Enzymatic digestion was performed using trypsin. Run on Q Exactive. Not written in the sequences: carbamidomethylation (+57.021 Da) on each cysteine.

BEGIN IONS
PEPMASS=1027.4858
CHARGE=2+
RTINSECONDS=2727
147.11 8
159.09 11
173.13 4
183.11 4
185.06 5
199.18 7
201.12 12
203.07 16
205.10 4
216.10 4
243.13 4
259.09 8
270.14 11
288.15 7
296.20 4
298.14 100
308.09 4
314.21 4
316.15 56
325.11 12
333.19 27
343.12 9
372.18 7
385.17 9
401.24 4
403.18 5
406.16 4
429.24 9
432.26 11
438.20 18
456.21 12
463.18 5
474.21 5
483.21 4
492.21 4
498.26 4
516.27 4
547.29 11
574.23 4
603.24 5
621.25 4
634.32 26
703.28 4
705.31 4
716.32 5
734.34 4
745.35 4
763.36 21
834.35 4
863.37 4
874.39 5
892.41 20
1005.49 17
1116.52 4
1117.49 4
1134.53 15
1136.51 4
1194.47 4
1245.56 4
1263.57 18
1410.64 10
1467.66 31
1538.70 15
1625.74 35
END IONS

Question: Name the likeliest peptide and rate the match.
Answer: DSLISAGFEELEESDVWK - 0.99

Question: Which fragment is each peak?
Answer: 147.11: y(1); 333.19: y(2); 432.26: y(3); 547.29: y(4); 634.32: y(5); 763.36: y(6); 892.41: y(7); 1005.49: y(8); 1134.53: y(9); 1263.57: y(10); 1410.64: y(11); 1467.66: y(12); 734.34: y(12)++; 1538.70: y(13); 1625.74: y(14); 203.07: b(2); 316.15: b(3); 429.24: b(4); 745.35: y(6)-H2O; 874.39: y(7)-H2O; 1116.52: y(9)-H2O; 1245.56: y(10)-H2O; 185.06: b(2)-H2O; 298.14: b(3)-H2O; 498.26: b(5)-H2O; 288.15: a(3); 401.24: a(4); 173.13: internal-SL-CO; 183.11: internal-SL-H2O; 201.12: internal-SL; 205.10: internal-GF; 216.10: internal-SAG; 243.13: internal-EL; 259.09: internal-EE; 296.20: internal-SLI-H2O; 314.21: internal-SLI; 372.18: internal-EEL; 406.16: internal-FEE; 463.18: internal-GFEE; 159.09: Imm-W

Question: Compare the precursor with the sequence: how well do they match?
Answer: The error is +2.1 ppm, given a calculated m/z of 1027.4837.

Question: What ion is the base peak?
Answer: At m/z 298.14: b(3)-H2O, corresponding to the first 3 residues (DSL), charge 1+ after loss of water.